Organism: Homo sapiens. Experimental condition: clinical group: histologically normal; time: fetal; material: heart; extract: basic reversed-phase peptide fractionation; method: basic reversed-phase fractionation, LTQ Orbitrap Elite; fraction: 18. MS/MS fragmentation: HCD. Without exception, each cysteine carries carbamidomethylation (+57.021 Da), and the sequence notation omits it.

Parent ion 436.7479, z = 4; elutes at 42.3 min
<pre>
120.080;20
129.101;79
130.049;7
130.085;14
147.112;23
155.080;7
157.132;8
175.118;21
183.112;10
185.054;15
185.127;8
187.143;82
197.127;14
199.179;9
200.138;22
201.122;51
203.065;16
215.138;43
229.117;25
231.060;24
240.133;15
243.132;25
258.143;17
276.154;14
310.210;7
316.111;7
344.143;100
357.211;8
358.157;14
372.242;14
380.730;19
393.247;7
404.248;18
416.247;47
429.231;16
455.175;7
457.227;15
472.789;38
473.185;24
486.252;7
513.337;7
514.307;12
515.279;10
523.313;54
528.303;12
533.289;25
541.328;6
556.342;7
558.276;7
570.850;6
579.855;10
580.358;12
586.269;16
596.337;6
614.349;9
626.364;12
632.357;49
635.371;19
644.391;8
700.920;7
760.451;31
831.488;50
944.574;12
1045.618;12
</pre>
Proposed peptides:
1. IDDLELTLAKVEKEK | 0.99
Mods: none; Chemical formula: C77H134N18O27; Theoretical neutral mass: 1742.9666 Da; Mass error: -2.3 ppm; Matched intensity: 85%; Measured neutral mass: 1742.962 Da; Stretches of unproven order: I1-D2
Peak annotations:
y1 +K: 147.112
y2 +E: 276.154
y3 +K: 404.248
y4 +E: 533.289
y5 +V: 632.357
y6 +K: 760.451
y6(2+): 380.730
y7 +A: 831.488
y7(2+): 416.247
y8 +L: 944.574
y8(2+): 472.789
y9 +T: 1045.618
y9(2+): 523.313
y10(2+) +L: 579.855
y12(2+) +LE: 700.920
b2 +ID: 229.117
b3 +D: 344.143
b4 +L: 457.227
b5 +E: 586.269
y1-H2O: 129.101
y1-NH3: 130.085
y2-H2O: 258.143
y4-H2O: 515.279
y5-H2O: 614.349
y9-H2O(2+): 514.307
y10-H2O(2+): 570.850
y11-H2O(2+): 635.371
a2: 201.122
a4: 429.231
a5: 558.276
internal-LA-CO: 157.132
internal-LA: 185.127
internal-LT-CO: 187.143
internal-LT-H2O: 197.127
internal-AK: 200.138
internal-DD-CO: 203.065
internal-LT: 215.138
internal-DD: 231.060
internal-LE: 243.132
internal-KVE: 357.211
internal-DLE: 358.157
internal-DDLE: 473.185
internal-VEKE: 486.252
y10(2+) iso1: 580.358